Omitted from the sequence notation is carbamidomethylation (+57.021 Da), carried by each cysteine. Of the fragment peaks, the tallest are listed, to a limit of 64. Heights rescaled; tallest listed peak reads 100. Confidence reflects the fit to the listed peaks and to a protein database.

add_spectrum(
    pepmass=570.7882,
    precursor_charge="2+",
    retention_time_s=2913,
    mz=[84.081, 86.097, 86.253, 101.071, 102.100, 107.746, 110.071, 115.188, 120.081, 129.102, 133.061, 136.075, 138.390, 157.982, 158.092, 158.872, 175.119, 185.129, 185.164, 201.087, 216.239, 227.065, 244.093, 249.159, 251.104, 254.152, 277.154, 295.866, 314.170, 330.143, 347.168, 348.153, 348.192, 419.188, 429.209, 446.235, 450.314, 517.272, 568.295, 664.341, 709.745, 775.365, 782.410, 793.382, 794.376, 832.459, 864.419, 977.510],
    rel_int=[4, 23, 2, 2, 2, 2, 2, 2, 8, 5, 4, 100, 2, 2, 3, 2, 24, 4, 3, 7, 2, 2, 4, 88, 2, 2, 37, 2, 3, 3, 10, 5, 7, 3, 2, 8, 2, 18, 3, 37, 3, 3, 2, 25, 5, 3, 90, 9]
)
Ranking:
1. YLAEFAVGDR (99%)
Modified residues: none; Elemental formula: C52H77N13O16; Calculated monoisotopic mass: 1139.5611 Da; Precursor mass error: +0.6 ppm; Cleavages seen: 8 of 9; Protein match: 14-3-3 domain-containing protein (ASPBRDRAFT_123840, A0A1L9UM95); Location: 130-139; Organism: Aspergillus brasiliensis; Order not fixed by the main ion series: G8-D9
Ion assignments: 136.075 [immonium Y], 864.419 [y8], 249.159 [a2], 277.154 [b2], 664.341 [y6], 793.382 [y7], 175.119 [y1], 86.097 [immonium L/I], 517.272 [y5], 347.168 [y3], 977.510 [y9], 446.235 [y4], 120.081 [immonium F], 348.192 [b3], 201.087 [internal AE], 348.153 [internal AEF], 185.129 [internal LA], 775.365 [y7-H2O], 419.188 [internal AEFA], 330.143 [y3-NH3], 158.092 [y1-NH3], 314.170 [internal LAE], 429.209 [y4-NH3]

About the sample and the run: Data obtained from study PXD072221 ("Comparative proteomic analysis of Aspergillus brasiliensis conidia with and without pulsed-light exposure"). Derived from Aspergillus brasiliensis CBS 101740. The sample: strain: CBS 101740; material: conidia; treatment: pulsed light; dose: 1.24 J/cm2. Cleaved with trypsin. These spectra were measured on Q Exactive HF.